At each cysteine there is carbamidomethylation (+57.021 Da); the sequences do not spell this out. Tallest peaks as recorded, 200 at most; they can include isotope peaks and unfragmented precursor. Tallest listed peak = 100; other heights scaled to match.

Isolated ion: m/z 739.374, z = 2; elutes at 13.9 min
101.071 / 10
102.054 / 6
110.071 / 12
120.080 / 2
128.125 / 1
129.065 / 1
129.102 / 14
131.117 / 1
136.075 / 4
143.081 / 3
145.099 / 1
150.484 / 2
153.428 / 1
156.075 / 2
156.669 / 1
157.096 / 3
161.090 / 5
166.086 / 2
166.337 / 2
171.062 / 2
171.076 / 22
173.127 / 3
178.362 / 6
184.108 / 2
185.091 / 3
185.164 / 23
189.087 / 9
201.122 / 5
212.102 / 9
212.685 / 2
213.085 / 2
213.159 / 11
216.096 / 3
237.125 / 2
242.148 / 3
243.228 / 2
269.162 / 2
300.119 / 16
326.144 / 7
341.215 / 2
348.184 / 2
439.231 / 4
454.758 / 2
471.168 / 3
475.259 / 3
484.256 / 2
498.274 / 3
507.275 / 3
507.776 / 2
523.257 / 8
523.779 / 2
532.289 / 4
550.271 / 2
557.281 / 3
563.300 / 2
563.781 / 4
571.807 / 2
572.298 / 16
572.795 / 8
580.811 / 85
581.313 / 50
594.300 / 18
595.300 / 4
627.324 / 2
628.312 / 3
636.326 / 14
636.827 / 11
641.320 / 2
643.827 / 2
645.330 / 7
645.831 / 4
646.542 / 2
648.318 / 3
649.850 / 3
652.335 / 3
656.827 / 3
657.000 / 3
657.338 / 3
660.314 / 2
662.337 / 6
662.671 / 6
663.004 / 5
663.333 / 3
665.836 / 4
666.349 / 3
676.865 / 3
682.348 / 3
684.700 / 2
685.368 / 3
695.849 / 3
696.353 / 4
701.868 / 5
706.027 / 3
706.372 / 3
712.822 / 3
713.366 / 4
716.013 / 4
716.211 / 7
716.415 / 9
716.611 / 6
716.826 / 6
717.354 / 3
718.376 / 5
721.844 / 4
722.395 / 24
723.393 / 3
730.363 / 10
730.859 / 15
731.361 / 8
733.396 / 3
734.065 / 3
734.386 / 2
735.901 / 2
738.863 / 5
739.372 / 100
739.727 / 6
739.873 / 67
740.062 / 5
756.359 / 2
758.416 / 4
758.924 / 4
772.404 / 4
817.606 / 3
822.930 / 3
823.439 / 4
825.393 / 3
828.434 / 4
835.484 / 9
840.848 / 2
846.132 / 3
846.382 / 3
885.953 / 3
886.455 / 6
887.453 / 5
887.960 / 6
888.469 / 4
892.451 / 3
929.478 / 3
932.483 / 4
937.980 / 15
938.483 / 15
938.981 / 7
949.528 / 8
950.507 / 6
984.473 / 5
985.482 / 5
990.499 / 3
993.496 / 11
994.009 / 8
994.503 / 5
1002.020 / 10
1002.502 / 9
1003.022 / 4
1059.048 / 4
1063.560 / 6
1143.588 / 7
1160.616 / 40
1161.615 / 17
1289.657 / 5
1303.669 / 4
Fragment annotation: 166.09 y1, 523.26 y4, 594.30 y5, 722.40 y6, 835.48 y7, 949.53 y8, 475.26 y8(2+), 1063.56 y9, 532.29 y9(2+), 1160.62 y10, 580.81 y10(2+), 1289.66 y11, 645.33 y11(2+), 695.85 y12(2+), 189.09 b2, 756.36 b7, 656.83 b12(2+), 932.48 y8-17, 523.78 y9-17(2+), 1143.59 y10-17, 571.81 y10-18(2+), 572.30 y10-17(2+), 636.33 y11-18(2+), 171.08 b2-18, 300.12 b3-18, 648.32 b12-17(2+), 161.09 a2, 730.36 precursor-18(2+), 730.86 precursor-17(2+), 739.37 precursor(2+), 184.11 int(PN-28), 212.10 int(PN), 326.14 int(PNN), 439.23 int(PNNL), 102.05 Imm-E, 120.08 Imm-F, 572.80 y10-17(2+) iso1, 581.31 y10(2+) iso1, 595.30 y5 iso1, 636.83 y11-18(2+) iso1, 645.83 y11(2+) iso1, 723.39 y6 iso1, 731.36 precursor-17(2+) iso1, 739.87 precursor(2+) iso1, 1161.62 y10 iso1
Potential peptides:
* STEPNNLKARNSF: 0.99
Modified residues: none
Elemental formula: C62H100N20O22
Theoretical neutral mass: 1476.7321 Da
Intensity explained: 57%
Cleavages seen: 10 of 12
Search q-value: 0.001
Protein: Large ribosomal subunit protein eL28 (RPL28, P46779)
Position in protein: 26-38
Observed mass: 1476.733 Da
Order not shown by the fragments: R10-S12

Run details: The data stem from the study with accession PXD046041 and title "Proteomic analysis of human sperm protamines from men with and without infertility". Sample origin: Homo sapiens. The enzyme used for digestion was chymotrypsin. Instrument = Orbitrap Fusion Lumos.